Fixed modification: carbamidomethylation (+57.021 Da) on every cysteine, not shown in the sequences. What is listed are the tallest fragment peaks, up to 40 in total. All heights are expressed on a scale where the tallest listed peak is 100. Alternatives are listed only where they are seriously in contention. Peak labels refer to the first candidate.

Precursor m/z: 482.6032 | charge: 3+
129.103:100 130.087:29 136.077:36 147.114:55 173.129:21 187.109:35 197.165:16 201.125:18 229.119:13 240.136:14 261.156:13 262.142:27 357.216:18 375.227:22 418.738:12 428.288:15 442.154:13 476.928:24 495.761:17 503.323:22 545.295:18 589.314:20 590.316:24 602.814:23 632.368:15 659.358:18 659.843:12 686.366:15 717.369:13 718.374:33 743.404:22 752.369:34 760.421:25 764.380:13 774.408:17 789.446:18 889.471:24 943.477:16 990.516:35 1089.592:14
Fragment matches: 147.11 is y1 +K, 262.14 is y2 +D, 375.23 is y3 +I, 503.32 is y4 +K, 632.37 is y5 +E, 760.42 is y6 +Q, 889.47 is y7 +E, 990.52 is y8 +T, 495.76 is y8 2+, 1089.59 is y9 +V, 545.30 is y9 2+, 602.81 is y10 2+ +N(+0.98), 659.36 is y11 2+ +L, 357.22 is b3 +KLN(+0.98), 686.37 is b6 +VTE, 943.48 is b8 +QE, 129.10 is y1-H2O, 130.09 is y1-NH3, 743.40 is y6-NH3, 476.93 is prec-NH3 3+, 173.13 is internal VT-CO, 201.13 is internal VT, 229.12 is internal LN(+0.98)
Potential peptides:
#1 KLN(+0.98)VTEQEKIDK 99%
PTMs: deamidation on N3
Molecular formula: C62H108N16O23
Theoretical neutral mass: 1444.7773 Da
Error: +7.2 ppm
From protein: Alpha-enolase (ENO1, P06733)
Protein positions: 81-92
Species: Homo sapiens
Neutral mass: 1444.788 Da
Order taken from the database: none

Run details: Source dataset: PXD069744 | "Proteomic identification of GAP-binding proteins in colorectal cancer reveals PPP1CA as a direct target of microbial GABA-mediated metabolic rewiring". The analysed material came from Homo sapiens. For digestion, trypsin was used. Fragmentation was carried out by HCD, with Orbitrap Fusion Lumos as the instrument.